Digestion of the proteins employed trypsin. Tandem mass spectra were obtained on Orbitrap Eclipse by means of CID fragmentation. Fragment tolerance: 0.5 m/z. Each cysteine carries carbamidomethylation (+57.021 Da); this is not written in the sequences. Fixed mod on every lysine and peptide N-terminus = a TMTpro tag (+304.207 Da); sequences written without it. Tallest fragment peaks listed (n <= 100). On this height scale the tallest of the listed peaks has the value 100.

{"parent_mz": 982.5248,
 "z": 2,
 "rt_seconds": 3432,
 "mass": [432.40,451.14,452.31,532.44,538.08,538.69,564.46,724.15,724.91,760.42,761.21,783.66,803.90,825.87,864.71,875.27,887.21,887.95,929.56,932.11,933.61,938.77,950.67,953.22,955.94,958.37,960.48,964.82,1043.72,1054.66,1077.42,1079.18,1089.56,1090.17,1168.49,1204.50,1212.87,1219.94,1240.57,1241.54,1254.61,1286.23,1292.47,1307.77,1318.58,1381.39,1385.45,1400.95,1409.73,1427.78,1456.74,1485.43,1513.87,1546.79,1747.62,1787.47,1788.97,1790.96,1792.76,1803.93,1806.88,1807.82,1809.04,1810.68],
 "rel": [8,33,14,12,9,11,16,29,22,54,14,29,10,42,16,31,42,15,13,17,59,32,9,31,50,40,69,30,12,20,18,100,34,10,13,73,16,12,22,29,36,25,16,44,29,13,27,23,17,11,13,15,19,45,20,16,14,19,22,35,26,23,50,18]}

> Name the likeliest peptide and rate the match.
NINNDTTYCIK
Confidence in the match: confident, 99%

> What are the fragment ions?
451.14 y1+ +K, 564.46 y2+ +I, 724.15 y3+ +C, 887.21 y4+ +Y, 1089.56 y6+ +TT, 1204.50 y7+ +D, 1318.58 y8+ +N, 532.44 b2+ +NI, 760.42 b4+ +NN, 875.27 b5+ +D, 1077.42 b7+ +TT, 1240.57 b8+ +Y, 958.37 b6-H2O+, 452.31 y1+ iso1

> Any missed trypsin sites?
No.